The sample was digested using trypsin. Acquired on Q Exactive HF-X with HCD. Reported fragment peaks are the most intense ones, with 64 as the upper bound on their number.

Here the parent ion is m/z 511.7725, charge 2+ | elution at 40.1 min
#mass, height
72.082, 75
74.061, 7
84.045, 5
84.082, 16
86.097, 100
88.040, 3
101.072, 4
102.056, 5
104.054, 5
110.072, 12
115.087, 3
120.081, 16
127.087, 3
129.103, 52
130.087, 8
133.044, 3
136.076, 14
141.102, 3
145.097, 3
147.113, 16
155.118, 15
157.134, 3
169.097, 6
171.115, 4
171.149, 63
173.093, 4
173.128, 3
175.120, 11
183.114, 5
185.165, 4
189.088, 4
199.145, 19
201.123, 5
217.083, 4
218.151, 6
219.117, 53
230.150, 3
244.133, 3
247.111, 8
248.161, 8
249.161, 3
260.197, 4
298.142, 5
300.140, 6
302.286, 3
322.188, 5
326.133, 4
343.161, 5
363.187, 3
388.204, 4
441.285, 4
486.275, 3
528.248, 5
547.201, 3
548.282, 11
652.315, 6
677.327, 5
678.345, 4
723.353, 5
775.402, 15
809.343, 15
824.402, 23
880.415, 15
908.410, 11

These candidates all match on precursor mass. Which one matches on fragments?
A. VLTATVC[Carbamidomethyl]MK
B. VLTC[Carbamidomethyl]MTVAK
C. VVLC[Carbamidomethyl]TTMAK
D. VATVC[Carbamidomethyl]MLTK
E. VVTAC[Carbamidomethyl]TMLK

Candidate E. Number of matched b and y ions: 1 for A, 2 for B, 4 for C, 4 for D and 6 for E.

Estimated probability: 99%
Ion assignments: 72.082 Imm-V, 74.061 Imm-T, 84.082 Imm-K-NH3, 86.097 Imm-L/I, 104.054 Imm-M, 129.103 y(1)-H2O, 130.087 y(1)-NH3, 133.044 Imm-C(cam), 145.097 int(TA-CO), 147.113 y(1), 171.149 a(2), 173.093 int(TA), 173.128 int(VT-CO), 183.114 int(VT-H2O), 199.145 b(2), 201.123 int(VT), 260.197 y(2), 652.315 y(5), 723.353 y(6), 824.402 y(7)